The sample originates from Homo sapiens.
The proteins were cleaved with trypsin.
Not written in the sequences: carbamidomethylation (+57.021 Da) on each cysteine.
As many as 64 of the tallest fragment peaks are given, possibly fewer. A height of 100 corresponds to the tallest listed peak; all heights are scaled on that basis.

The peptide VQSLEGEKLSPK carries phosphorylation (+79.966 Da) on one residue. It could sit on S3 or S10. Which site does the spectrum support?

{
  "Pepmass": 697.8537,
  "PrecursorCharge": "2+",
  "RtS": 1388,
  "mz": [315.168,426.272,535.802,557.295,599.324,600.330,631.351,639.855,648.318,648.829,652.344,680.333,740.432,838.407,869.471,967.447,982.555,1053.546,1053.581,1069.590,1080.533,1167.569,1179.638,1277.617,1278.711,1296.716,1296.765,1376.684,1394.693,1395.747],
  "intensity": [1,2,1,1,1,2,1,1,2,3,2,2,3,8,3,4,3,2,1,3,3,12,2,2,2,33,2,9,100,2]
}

ion(s): y7 at 838.407, y8 at 967.447 and y9 at 1080.533 | fits: S10 | does not fit: S3. VQSLEGEKLS[Phospho]PK, with S10 as the site.

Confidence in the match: 99%
Ions assigned: precursor = 1394.693 | y10 = 1167.569 | y7 = 838.407 | y8 = 967.447 | y10-H3PO4 = 1069.590 | y7-H3PO4 = 740.432 | y9 = 1080.533 | y9-H3PO4 = 982.555 | y8-H3PO4 = 869.471 | y4-H3PO4 = 426.272 | y11-H2O = 1277.617 | y5 = 652.344 | y11(2+) = 648.318 | b3 = 315.168 | b5 = 557.295 | y11-H3PO4(2+) = 599.324